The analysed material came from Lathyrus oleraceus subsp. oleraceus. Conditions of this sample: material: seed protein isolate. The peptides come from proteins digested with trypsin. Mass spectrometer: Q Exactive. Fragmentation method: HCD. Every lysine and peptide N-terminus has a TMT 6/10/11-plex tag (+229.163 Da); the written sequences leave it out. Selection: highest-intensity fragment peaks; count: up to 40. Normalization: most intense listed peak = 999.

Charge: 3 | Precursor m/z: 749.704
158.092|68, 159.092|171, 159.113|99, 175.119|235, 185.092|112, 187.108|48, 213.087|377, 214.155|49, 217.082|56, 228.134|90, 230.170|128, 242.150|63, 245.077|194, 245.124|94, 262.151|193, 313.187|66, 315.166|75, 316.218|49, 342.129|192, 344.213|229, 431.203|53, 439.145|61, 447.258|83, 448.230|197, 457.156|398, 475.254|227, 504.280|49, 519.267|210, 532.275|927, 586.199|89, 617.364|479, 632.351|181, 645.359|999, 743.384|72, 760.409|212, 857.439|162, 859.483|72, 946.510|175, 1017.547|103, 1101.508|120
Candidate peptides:
* NMGLPDEDEASVQLAWSR	confident, 99%
Modifications: only the fixed ones
Molecular formula: C93[13C]4H152N25[15N]O33S
Explained intensity: 99%
Bonds covered: 15 of 17
Protein match: Dienelactone hydrolase domain-containing protein (KIW84_075466, A0A9D4VWR4)
Protein's organism: Pisum sativum
Annotation:
158.092|68 <y1-NH3>, 159.092|171 <immonium W>, 159.113|99 <internal-SV-CO>, 175.119|235 <y1>, 185.092|112 <internal-PD-CO>, 187.108|48 <internal-SV>, 213.087|377 <internal-PD>, 214.155|49 <internal-QL-CO>, 217.082|56 <internal-DE-CO>, 228.134|90 <internal-VQ>, 230.170|128 <intact tag>, 242.150|63 <internal-QL>, 245.077|194 <internal-DE>, 245.124|94 <y2-NH3>, 262.151|193 <y2>, 313.187|66 <internal-QLA>, 315.166|75 <internal-SVQ>, 316.218|49 <a1>, 342.129|192 <internal-PDE>, 344.213|229 <b1>, 431.203|53 <y3-NH3>, 439.145|61 <unknown>, 447.258|83 <a2>, 448.230|197 <y3>, 457.156|398 <internal-PDED>, 475.254|227 <b2>, 504.280|49 <a3>, 519.267|210 <y4>, 532.275|927 <b3>, 586.199|89 <internal-PDEDE>, 617.364|479 <a4>, 632.351|181 <y5>, 645.359|999 <b4>, 743.384|72 <y6-NH3>, 760.409|212 <y6>, 857.439|162 <b6>, 859.483|72 <y7>, 946.510|175 <y8>, 1017.547|103 <y9>, 1101.508|120 <b8>